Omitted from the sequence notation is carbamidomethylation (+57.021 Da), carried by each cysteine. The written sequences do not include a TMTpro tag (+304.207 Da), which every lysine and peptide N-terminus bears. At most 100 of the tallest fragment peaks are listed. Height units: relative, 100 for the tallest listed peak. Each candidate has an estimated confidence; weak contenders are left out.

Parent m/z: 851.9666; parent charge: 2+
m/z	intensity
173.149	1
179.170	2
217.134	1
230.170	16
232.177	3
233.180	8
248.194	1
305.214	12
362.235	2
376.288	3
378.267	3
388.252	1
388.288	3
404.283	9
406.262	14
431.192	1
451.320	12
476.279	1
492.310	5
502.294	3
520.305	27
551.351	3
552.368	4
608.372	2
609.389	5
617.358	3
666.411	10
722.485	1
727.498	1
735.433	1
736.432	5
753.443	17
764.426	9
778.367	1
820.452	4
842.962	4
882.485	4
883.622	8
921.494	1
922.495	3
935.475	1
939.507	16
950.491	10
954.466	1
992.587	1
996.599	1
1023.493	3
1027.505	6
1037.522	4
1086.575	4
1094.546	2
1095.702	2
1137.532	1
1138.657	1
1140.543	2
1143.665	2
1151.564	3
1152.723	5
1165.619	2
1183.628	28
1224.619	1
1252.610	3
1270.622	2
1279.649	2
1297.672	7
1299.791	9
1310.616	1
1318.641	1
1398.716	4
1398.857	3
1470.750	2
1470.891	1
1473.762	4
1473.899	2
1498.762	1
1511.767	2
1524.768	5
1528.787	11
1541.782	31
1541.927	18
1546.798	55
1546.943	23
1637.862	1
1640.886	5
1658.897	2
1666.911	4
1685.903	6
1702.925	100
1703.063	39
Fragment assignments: 451.320 (y1), 552.368 (y2), 609.389 (y3), 666.411 (y4), 753.443 (y5), 882.485 (y6), 939.507 (y7), 1086.575 (y8), 1183.628 (y9), 1297.672 (y10), 406.262 (b1), 520.305 (b2), 617.358 (b3), 764.426 (b4), 950.491 (b6), 1037.522 (b7), 1094.546 (b8), 1151.564 (b9), 1252.610 (b10), 735.433 (y5-H2O), 921.494 (y7-H2O), 1165.619 (y9-H2O), 1279.649 (y10-H2O), 502.294 (b2-H2O), 378.267 (a1), 492.310 (a2), 736.432 (a4), 922.495 (a6), 1224.619 (a10), 842.962 (prec-H2O++), 1702.925 (prec), 431.192 (internal PFGE), 305.214 (tag ion)
Likeliest peptide: TNPFGESGGTK
How sure: secure, 99%
Modifications: only the fixed ones
Formula: C62[13C]14H121N15[15N]4O24
Calculated monoisotopic mass: 1701.9183 Da
Precursor error: +0.2 ppm
Explained intensity: 50%
Backbone bonds with an ion: 10 of 10
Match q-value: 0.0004
From protein: DCC-interacting protein 13-alpha (APPL1, A0A9F2WJC9)
Protein's organism: Python bivittatus
Stretches of unproven order: none

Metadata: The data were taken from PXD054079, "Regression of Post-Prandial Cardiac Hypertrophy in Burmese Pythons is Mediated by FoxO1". The sample derives from Python bivittatus. Experimental condition: material: heart ventricle tissue; mixed: pooled feeding timepoints (TMT multiplex). Cleavage enzyme: trypsin. Instrument used: Q Exactive HF-X. Processing: isotope clusters collapsed and converted to charge 1; other peaks left as measured.